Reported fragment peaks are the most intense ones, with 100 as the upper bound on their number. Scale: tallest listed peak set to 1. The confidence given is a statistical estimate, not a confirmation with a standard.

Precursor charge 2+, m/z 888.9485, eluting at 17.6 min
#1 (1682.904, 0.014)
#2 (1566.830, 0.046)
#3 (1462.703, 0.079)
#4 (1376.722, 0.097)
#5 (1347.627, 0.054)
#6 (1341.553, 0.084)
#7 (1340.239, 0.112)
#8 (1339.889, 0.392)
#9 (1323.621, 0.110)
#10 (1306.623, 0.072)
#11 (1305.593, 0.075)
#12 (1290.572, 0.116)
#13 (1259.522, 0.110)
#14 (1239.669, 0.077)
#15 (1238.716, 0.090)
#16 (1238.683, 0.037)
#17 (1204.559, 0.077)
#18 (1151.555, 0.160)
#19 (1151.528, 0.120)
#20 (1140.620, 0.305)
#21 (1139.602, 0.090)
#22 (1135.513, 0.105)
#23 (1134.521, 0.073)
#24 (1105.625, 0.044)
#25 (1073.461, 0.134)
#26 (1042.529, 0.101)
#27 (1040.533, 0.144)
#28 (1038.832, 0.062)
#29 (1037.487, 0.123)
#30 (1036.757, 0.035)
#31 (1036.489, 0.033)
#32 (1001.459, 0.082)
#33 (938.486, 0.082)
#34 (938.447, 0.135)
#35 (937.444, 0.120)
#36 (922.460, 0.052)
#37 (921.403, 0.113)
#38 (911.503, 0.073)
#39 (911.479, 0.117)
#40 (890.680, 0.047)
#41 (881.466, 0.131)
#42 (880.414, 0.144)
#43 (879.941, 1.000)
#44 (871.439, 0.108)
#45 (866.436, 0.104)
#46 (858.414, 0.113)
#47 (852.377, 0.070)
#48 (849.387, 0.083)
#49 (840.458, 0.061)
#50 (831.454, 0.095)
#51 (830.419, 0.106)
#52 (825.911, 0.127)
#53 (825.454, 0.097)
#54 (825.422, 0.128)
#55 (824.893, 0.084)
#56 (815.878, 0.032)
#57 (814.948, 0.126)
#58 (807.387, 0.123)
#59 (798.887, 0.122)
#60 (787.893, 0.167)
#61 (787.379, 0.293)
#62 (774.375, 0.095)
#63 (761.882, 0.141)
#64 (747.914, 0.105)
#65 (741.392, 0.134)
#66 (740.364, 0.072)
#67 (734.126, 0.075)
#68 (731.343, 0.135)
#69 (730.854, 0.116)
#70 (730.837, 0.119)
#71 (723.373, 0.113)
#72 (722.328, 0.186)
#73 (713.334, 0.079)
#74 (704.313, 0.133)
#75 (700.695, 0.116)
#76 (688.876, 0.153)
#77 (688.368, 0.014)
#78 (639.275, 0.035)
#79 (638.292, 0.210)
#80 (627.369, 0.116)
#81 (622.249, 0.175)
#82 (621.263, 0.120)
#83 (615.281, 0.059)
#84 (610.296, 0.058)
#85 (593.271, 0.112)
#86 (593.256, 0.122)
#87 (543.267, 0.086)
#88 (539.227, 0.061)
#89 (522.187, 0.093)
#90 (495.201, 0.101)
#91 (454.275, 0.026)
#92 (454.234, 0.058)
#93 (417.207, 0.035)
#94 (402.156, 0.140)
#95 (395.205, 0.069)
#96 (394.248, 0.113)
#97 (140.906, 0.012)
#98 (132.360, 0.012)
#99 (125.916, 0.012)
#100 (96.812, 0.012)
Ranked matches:
- QDGTHVVEAVDATHIGK	very high, 99%
Mods: none | Monoisotopic mass: 1775.8802 Da | Mass error: +1.2 ppm | Share of listed intensity explained: 38% | Bond coverage: 12 of 16 | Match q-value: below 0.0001 | Organism: Mus musculus | Measured neutral mass: 1775.882 Da
Explained peaks:
- int(GTHV), 395.205
- b4, 402.156
- y4, 454.275
- b5-NH3, 522.187
- b5, 539.227
- a6, 610.296
- b6-NH3, 621.263
- b6, 638.292
- y13++, 688.368
- b14-NH3++, 722.328
- y7-H2O, 723.373
- b14++, 730.837
- b14++ iso1, 731.343
- y7, 741.392
- b15++, 787.379
- b16-NH3++, 807.387
- b16++, 815.878
- y8, 840.458
- b8-NH3, 849.387
- precursor-H2O++, 879.941
- y9, 911.503
- b9, 937.444
- b9 iso1, 938.447
- b10, 1036.489
- y10, 1040.533
- b11-NH3, 1134.521
- y11, 1139.602
- b11, 1151.528
- b12-H2O, 1204.559
- y12, 1238.683
- b13-H2O, 1305.593
- b13, 1323.621

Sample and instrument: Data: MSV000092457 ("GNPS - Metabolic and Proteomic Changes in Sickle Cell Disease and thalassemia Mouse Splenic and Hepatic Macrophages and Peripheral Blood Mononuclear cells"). Origin (species): Mus musculus. Recorded for this sample: material: spleen macrophages; health: beta-thalassemia; genotype: Hbbth3/+ (heterozygous beta1/beta2 globin deletion). The proteins were cleaved with trypsin. Mass spectrometer: timsTOF Pro 2.